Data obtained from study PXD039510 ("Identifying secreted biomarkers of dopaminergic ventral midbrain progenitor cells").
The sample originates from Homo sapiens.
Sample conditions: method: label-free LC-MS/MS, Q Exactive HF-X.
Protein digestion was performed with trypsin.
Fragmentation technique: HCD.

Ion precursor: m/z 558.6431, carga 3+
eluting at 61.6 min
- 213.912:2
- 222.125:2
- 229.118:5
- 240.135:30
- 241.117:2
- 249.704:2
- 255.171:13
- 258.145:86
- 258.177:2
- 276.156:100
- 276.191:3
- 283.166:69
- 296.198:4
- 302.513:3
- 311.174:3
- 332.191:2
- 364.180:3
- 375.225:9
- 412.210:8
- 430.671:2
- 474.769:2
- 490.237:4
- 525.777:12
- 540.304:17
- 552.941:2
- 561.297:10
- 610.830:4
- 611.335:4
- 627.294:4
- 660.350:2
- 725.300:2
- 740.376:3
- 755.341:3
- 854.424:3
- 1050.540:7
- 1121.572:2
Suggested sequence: ASVPVVAPVNIHGGGGSR (secure)
Modified residues: none
Elemental formula: C72H120N24O22
Theoretical neutral mass: 1672.9009 Da
Bond coverage: 9 of 17
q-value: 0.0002
Protein's organism: Homo sapiens
Fragment ions:
- 213.912:2 (none)
- 222.125:2 (none)
- 229.118:5 (none)
- 240.135:30 (b3-H2O+)
- 241.117:2 (none)
- 249.704:2 (none)
- 255.171:13 (none)
- 258.145:86 (b3+)
- 258.177:2 (none)
- 276.156:100 (none)
- 276.191:3 (none)
- 283.166:69 (none)
- 296.198:4 (int. VPV)
- 302.513:3 (none)
- 311.174:3 (int. PVN)
- 332.191:2 (none)
- 364.180:3 (none)
- 375.225:9 (none)
- 412.210:8 (none)
- 430.671:2 (none)
- 474.769:2 (none)
- 490.237:4 (y6+)
- 525.777:12 (y11++)
- 540.304:17 (none)
- 552.941:2 (none)
- 561.297:10 (y12++)
- 610.830:4 (y13++)
- 611.335:4 (y13++ isotope)
- 627.294:4 (y7+)
- 660.350:2 (y14++)
- 725.300:2 (none)
- 740.376:3 (y8+)
- 755.341:3 (none)
- 854.424:3 (y9+)
- 1050.540:7 (y11+)
- 1121.572:2 (y12+)